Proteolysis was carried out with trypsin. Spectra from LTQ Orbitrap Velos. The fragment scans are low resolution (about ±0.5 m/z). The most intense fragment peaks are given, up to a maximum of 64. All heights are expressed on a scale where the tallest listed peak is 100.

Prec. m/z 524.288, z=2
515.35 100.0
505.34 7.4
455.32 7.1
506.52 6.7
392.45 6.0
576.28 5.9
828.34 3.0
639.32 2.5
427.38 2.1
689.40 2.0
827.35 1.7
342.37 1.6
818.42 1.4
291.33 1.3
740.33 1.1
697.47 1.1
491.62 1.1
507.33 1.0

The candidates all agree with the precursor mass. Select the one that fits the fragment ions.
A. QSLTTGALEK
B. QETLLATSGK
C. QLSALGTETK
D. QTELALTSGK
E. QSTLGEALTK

Selected: D, QTELALTSGK. Matched ions (b and y): 0 for A, 4 for B, 0 for C, 6 for D and 0 for E.

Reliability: high, 99%
Fragment ions:
515.35,parent-H2O^2
505.34,y5
455.32,b4-NH3
392.45,y4
576.28,y6
639.32,b6-NH3
689.40,y7